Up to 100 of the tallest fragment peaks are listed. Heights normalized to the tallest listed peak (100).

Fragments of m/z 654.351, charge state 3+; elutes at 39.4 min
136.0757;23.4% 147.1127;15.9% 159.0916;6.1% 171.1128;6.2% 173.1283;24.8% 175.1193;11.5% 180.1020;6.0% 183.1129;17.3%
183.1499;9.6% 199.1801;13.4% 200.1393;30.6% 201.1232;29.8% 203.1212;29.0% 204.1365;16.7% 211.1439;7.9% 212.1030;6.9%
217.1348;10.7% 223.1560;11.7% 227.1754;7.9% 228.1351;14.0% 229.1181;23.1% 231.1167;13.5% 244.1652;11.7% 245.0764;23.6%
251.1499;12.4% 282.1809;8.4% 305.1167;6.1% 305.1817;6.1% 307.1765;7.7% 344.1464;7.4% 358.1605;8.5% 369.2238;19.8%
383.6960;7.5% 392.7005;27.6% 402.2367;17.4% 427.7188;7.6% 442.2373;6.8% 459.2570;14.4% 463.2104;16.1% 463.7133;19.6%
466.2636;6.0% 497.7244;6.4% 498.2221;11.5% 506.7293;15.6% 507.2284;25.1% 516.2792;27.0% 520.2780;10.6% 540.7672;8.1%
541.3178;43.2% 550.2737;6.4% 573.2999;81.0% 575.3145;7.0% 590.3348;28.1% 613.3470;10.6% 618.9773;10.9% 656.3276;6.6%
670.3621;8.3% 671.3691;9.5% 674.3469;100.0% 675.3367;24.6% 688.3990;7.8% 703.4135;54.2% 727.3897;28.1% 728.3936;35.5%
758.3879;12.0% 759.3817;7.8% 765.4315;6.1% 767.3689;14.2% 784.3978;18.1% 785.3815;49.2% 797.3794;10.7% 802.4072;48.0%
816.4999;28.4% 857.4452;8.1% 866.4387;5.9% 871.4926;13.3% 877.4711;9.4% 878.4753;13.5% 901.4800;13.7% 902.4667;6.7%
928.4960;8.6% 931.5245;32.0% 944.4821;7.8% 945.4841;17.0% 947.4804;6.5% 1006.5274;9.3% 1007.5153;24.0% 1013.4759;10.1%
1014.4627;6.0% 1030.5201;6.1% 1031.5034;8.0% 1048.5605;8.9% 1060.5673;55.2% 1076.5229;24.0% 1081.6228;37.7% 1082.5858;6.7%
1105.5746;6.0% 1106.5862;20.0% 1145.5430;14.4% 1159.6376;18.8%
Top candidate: KYGAGLLIDEVQTGGGPTGK - high
Modifications: none
Monoisotopic mass: 1960.0266 Da
Matched intensity: 51%
Backbone bonds with an ion: 14 of 19
Labelled peaks: 674.3469: y8, 573.2999: y7, 1060.5673: b10, 703.4135: b7, 785.3815: y9-NH3, 802.4072: y9, 931.5245: b9, 200.1393: VQ-CO internal, 201.1232: ID-CO internal, 816.4999: b8, 590.3348: b6, 392.7005: y9-H2O 2+, 516.2792: y6, 245.0764: DE internal, 136.0757: imm(Y), 229.1181: ID internal, 1159.6376: b11, 784.3978: y9-H2O, 402.2367: y4, 204.1365: y2, 147.1127: y1, 1145.5430: y12, 459.2570: y5, 228.1351: VQ internal, 901.4800: y10, 199.1801: LL-CO internal, 358.1605: IDE internal, 227.1754: LL internal, 344.1464: DEV internal, 212.1030: GGP internal, 171.1128: GL internal, 1030.5201: y11, 305.1817: y3, 466.2636: b9 2+

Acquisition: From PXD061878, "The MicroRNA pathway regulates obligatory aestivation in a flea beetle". The sample comes from Psylliodes chrysocephalus. Sample conditions: material: whole body, adult females (pool of 4). The enzyme used for digestion was trypsin. Mass spectrometer: Q Exactive. Fragmentation method: HCD.